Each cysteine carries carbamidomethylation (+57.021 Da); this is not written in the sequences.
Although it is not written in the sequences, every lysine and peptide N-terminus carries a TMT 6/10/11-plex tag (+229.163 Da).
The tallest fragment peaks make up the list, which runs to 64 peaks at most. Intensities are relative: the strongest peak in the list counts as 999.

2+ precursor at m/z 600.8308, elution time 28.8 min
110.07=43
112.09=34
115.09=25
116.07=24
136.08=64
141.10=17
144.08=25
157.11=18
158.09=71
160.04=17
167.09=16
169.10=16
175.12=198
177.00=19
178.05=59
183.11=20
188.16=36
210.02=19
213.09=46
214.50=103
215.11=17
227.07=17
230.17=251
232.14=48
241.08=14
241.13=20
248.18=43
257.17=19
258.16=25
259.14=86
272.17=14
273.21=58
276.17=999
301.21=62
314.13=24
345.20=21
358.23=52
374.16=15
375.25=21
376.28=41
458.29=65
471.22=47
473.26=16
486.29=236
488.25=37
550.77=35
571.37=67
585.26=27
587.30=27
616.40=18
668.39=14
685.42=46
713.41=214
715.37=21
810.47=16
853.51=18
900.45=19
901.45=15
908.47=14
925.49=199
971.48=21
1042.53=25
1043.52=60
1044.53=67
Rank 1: AGQLNPDTR, probability 99%
Elemental formula: C47[13C]4H86N15[15N]O17
Error: +0.8 ppm
Cleavages seen: 7 of 8
Residues whose order the peaks leave open: L4-N5
Fragment annotation:
R-NH3 immonium 112.09
y1-H2O 157.11
y1-NH3 158.09
y1 175.12
internal PD 213.09
cleaved tag 230.17
y2-H2O 258.16
y2-NH3 259.14
a1 273.21
y2 276.17
b1 301.21
internal PDT 314.13
b2 358.23
y3-NH3 374.16
a3 458.29
y4-NH3 471.22
b3 486.29
y4 488.25
y5-NH3 585.26
a5 685.42
b5 713.41
y6 715.37
b6 810.47
y8 900.45
b7-NH3 908.47
b7 925.49

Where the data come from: The protease here was trypsin.